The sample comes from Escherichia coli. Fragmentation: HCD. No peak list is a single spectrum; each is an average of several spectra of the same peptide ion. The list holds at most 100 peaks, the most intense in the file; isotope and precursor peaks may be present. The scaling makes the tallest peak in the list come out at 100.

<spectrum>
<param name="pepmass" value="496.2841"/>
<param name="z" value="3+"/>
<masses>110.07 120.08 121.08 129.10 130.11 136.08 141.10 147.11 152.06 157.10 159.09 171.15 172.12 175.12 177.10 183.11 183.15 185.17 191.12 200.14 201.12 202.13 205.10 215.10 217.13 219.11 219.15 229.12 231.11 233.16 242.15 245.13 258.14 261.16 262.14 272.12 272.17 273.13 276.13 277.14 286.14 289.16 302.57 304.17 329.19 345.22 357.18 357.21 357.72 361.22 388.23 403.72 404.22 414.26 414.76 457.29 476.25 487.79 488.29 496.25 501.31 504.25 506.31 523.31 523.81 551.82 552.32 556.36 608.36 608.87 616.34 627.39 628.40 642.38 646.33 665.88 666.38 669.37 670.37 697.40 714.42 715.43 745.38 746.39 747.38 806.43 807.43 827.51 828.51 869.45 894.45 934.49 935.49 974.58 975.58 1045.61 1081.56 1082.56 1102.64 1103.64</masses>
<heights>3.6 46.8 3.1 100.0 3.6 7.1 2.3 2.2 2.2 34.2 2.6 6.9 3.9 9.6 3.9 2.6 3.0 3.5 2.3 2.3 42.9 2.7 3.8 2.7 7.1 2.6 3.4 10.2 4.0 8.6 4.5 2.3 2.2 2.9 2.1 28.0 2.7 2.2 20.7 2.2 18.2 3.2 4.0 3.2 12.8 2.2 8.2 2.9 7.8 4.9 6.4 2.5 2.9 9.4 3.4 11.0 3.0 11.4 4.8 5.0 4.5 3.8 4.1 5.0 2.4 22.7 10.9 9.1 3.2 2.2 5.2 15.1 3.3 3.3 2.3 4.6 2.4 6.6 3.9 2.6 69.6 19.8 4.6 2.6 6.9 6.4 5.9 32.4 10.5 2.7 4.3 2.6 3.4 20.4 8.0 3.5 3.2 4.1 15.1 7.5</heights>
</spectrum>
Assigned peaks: 120.08 -> immonium F; 121.08 -> immonium F M+1; 129.10 -> a2; 130.11 -> a2 M+1; 157.10 -> b2; 175.12 -> y1; 183.11 -> int IS-H2O; 191.12 -> int AF-CO; 201.12 -> int IS; 202.13 -> int IS M+1; 215.10 -> int VD; 219.11 -> int AF; 229.12 -> int DI; 233.16 -> int FI-CO; 242.15 -> int IGA; 258.14 -> int SAV; 261.16 -> int FI; 272.12 -> b3; 272.17 -> y2; 273.13 -> b3 M+1; 276.13 -> int GAF; 277.14 -> int GAF M+1; 286.14 -> int DIG; 329.19 -> y3; 357.18 -> int DIGA; 357.72 -> y7++; 414.26 -> y8++; 414.76 -> y8++ M+1; 457.29 -> y4; 487.79 -> y9++; 488.29 -> y9++ M+1; 523.31 -> y10++; 523.81 -> y10++ M+1; 551.82 -> y11++; 552.32 -> y11++ M+1; 556.36 -> y5; 608.36 -> y12++; 608.87 -> y12++ M+1; 627.39 -> y6; 628.40 -> y6 M+1; 665.88 -> y13++; 666.38 -> y13++ M+1; 697.40 -> y7-NH3; 714.42 -> y7; 715.43 -> y7 M+1; 827.51 -> y8; 828.51 -> y8 M+1; 974.58 -> y9; 975.58 -> y9 M+1; 1045.61 -> y10; 1102.64 -> y11; 1103.64 -> y11 M+1
Best candidate: GVDIGAFISAVKGPR, 99%
Mods: none
Molecular formula: C67H111N19O19
Theoretical neutral mass: 1485.8304 Da
Explained intensity: 79%
Residues whose order the peaks leave open: G1-V2